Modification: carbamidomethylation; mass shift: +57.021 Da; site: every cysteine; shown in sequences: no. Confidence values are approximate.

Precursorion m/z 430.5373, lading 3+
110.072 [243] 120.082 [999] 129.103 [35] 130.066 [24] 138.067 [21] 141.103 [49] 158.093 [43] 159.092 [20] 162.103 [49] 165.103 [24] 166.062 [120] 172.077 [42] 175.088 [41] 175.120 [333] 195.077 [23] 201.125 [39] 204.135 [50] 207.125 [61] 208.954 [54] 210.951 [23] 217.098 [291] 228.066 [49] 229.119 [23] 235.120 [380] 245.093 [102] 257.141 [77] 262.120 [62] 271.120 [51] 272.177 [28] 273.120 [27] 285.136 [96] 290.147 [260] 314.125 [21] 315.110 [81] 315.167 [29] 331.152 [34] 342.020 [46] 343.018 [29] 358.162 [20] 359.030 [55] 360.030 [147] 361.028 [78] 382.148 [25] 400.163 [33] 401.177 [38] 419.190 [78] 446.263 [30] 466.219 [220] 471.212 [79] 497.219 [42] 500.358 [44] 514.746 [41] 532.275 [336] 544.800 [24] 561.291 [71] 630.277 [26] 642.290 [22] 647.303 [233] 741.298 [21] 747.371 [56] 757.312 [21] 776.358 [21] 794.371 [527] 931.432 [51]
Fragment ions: {"y1+": 175.120, "y2+": 290.147, "y3+": 419.190, "y4+": 532.275, "y5+": 647.303, "y6+": 794.371, "y7+": 931.432, "y7++": 466.219, "y8++": 514.746, "b2+": 262.120, "y1-NH3+": 158.093, "y2-NH3+": 273.120, "y3-H2O+": 401.177, "y5-NH3+": 630.277, "y6-H2O+": 776.358, "b2-NH3+": 245.093, "b6-NH3+": 741.298, "internal DL-CO": 201.125, "internal PH-CO": 207.125, "internal DL": 229.119, "internal PH": 235.120, "internal HF-CO": 257.141, "internal HF": 285.136, "internal DLE": 358.162, "internal HFD": 400.163, "internal PHFD": 497.219, "imm(H)": 110.072, "imm(F)": 120.082}
Peptide: FNPHFDLEDR (very strong)
Calculated monoisotopic mass: 1288.5836 Da; Taxon: Homo sapiens; Precursor neutral mass: 1288.590 Da

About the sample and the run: The sample comes from Homo sapiens. Method used for fragmentation: HCD.